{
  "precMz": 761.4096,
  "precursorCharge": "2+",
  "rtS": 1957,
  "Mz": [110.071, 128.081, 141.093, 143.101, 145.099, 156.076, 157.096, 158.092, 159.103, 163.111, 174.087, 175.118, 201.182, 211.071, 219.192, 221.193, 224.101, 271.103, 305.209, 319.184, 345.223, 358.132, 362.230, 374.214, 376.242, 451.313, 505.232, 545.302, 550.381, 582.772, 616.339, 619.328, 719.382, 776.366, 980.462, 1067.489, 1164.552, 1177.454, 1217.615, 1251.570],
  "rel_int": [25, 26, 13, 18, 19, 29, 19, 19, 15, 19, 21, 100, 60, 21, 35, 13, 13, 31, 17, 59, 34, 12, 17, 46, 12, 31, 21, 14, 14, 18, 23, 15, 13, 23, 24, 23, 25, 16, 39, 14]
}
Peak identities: 175.118 (y1 +R) | 374.214 (y3 +QA) | 362.230 (b1 +(+304.21)-G) | 158.092 (y1-17)
Putative peptide: (+304.21)-GGLSTEIADQAR (confidence 0.30)
Neutral mass: 1520.805 Da

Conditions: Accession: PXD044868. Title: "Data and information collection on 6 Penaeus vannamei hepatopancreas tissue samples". The sample originates from Penaeus vannamei. Sample details: material: hepatopancreas; treatment: white spot syndrome virus infection; time: 12 h post infection. The proteins were cleaved with trypsin. Data were collected on Q Exactive HF.